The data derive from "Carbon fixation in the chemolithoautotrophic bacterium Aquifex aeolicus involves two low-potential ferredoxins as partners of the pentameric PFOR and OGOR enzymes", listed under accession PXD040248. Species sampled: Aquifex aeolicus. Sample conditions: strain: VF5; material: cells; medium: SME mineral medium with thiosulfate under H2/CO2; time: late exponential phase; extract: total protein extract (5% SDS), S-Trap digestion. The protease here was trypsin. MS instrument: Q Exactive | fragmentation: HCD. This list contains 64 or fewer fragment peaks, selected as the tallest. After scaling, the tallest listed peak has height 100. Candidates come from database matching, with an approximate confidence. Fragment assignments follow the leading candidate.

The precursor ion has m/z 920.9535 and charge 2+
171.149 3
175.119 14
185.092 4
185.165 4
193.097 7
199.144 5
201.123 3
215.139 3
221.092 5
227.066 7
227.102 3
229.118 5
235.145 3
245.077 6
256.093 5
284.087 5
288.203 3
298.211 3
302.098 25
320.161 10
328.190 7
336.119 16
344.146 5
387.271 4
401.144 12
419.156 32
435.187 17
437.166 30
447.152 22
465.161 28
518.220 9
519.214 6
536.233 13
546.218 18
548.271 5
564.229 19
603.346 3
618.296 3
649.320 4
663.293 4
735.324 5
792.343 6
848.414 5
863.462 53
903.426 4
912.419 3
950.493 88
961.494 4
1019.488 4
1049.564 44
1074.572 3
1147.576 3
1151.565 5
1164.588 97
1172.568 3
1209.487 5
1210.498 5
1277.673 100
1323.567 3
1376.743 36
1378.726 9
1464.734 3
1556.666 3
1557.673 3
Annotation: y11 at 1277.673, y10 at 1164.588, y8 at 950.493, y7 at 863.462, y9 at 1049.564, y12 at 1376.743, a4 at 437.166, b4 at 465.161, b3 at 302.098, b4-H2O at 447.152, b5 at 564.229, b5-H2O at 546.218, int(DGYV) at 435.187, int(DGY) at 336.119, y1 at 175.119, a5 at 536.233, int(GYV) at 320.161, int(GY-CO) at 193.097, b2-H2O at 227.066, int(VID) at 328.190, b7 at 792.343, b2 at 245.077, int(GY) at 221.092, b3-H2O at 284.087, int(ID) at 229.118, y3 at 387.271, int(SP) at 185.092, y5 at 603.346, int(ID-CO) at 201.123, y2 at 288.203
Ranked matches: {"EDGYVIDVSPYSEVLR": "almost certain"}
PTMs: none
Precursor error: +1.8 ppm
Share of listed intensity explained: 80%
Bond coverage: 12 of 15
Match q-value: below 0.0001
From protein: tRNA (guanine-N(7)-)-methyltransferase (trmB, O66479)
Organism: Aquifex aeolicus
Precursor neutral mass: 1839.892 Da
Residues whose order the peaks leave open: E1-D2, P10-Y11, S12-E13